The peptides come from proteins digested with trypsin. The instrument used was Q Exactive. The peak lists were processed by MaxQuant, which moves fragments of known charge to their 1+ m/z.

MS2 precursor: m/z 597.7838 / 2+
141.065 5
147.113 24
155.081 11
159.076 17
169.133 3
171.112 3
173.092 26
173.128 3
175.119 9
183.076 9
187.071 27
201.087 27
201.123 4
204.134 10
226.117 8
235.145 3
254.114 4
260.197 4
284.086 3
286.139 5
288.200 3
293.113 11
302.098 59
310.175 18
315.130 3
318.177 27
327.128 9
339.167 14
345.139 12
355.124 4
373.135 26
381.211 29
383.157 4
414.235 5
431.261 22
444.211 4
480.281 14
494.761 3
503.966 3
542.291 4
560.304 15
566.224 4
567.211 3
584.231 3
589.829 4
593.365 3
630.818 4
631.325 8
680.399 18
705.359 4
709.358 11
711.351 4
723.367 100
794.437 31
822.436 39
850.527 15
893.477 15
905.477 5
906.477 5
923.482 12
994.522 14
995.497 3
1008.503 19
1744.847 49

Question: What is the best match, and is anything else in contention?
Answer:
  ADDAVYELNGK (confidence 99%)

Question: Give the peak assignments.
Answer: 147.113 -> y1; 204.134 -> y2; 318.177 -> y3; 431.261 -> y4; 560.304 -> y5; 723.367 -> y6; 822.436 -> y7; 893.477 -> y8; 1008.503 -> y9; 187.071 -> b2; 302.098 -> b3; 373.135 -> b4; 414.235 -> y4-NH3; 542.291 -> y5-H2O; 705.359 -> y6-H2O; 284.086 -> b3-H2O; 355.124 -> b4-H2O; 159.076 -> a2; 345.139 -> a4; 171.112 -> int. AV; 286.139 -> int. DAV; 293.113 -> int. YE

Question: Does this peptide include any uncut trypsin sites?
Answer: There are none.

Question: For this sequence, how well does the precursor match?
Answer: m/z (calc) = 597.7855; error = -2.8 ppm.

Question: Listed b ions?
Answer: b2, b3 and b4.

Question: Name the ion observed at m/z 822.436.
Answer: The m/z 822.436 peak is y7, meaning the last 7 residues (VYELNGK), charge 1+.